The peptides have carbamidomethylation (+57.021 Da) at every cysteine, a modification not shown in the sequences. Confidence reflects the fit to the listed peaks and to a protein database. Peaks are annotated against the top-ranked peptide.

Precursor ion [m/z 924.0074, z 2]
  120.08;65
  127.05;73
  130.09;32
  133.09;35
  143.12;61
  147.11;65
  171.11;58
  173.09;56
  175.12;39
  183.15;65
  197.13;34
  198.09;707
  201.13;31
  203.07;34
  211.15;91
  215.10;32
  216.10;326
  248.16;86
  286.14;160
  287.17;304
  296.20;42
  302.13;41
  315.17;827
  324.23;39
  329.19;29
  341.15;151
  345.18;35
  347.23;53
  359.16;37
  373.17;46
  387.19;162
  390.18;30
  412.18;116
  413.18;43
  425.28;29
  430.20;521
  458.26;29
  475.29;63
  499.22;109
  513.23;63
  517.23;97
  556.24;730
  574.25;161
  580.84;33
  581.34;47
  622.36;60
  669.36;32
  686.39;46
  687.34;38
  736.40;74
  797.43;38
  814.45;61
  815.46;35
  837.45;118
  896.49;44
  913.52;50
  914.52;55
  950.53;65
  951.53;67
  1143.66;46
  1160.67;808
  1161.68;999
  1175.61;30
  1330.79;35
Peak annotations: 147.11 y1 +K | 248.16 y2 +T | 347.23 y3 +V | 475.29 y4 +Q | 622.36 y5 +F | 736.40 y6 +N | 837.45 y7 +T | 950.53 y8 +L | 1160.67 y10 +PL | 580.84 y10^2 | 1330.79 y12 +GI | 216.10 b2 +[Carbamyl]-TA | 315.17 b3 +V | 430.20 b4 +D | 517.23 b5 +S | 574.25 b6 +G | 130.09 y1-NH3 | 458.26 y4-NH3 | 198.09 b2-H2O | 412.18 b4-H2O | 499.22 b5-H2O | 556.24 b6-H2O | 287.17 a3 | 143.12 internal AV-CO | 171.11 internal AV | 183.15 internal IP-CO | 201.13 internal VT | 203.07 internal DS | 211.15 internal IP | 215.10 internal VD | 286.14 internal AVD | 302.13 internal VDS | 324.23 internal IPL | 329.19 internal LTN | 359.16 internal VDSG | 373.17 internal AVDS | 390.18 internal NFQ | 425.28 internal PLLT | 686.39 internal PLLTNF | 120.08 imm(F) | 581.34 y10^2 iso1 | 951.53 y8 iso1 | 1161.68 y10 iso1
Best match: [Carbamyl]-TAVDSGIPLLTNFQVTK
Confidence: 99%
PTMs: carbamylation on the N-terminus
Formula: C82H135N21O27
Precursor mass error: +9.0 ppm
Explained intensity: 86%
Cleavages seen: 14 of 16
Protein match: Carbamoyl-phosphate synthase [ammonia], mitochondrial (CPS1, P31327)
Position in protein: 1455-1471
Neutral mass: 1846.000 Da

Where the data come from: Source organism: Homo sapiens. The sample: method: Q Exactive, LC-MS/MS. Digestion: trypsin. Fragmented using HCD.